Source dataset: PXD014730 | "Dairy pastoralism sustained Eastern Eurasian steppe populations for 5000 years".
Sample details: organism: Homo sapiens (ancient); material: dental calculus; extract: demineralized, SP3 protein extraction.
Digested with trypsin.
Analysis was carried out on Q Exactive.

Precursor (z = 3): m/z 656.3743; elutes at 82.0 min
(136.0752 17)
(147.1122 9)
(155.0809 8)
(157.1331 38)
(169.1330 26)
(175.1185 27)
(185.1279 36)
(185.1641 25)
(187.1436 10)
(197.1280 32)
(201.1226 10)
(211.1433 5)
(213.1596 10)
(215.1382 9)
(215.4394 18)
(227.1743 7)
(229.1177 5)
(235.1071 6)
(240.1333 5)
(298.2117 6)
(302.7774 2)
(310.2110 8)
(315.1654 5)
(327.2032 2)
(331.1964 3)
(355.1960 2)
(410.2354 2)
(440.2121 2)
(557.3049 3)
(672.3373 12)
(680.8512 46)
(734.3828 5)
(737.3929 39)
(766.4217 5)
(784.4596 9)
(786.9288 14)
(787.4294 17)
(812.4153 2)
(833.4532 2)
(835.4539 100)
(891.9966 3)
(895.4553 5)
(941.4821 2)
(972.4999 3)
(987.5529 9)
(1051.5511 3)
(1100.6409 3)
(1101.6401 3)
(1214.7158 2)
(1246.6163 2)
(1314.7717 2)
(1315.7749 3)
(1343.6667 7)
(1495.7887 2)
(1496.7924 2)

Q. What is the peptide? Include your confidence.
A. ALIPVIPPRDEFPYAIR
Certainty: confident, 99%

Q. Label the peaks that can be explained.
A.
  175.1185 y1 +R
  766.4217 y6
  680.8512 y11^2
  737.3929 y12^2 +I
  786.9288 y13^2 +V
  835.4539 y14^2 +P
  557.3049 y14^3
  891.9966 y15^2 +I
  185.1279 b2 +AL
  298.2117 b3 +I
  1246.6163 y10-NH3
  1343.6667 y11-NH3
  672.3373 y11-NH3^2
  157.1331 a2
  169.1330 int(PV-CO)
  185.1641 int(VI-CO)
  197.1280 int(PV)
  211.1433 int(IP)
  213.1596 int(VI)
  227.1743 int(LI)
  235.1071 int(YA)
  310.2110 int(IPV)
  136.0752 imm. Y
  787.4294 y13^2+i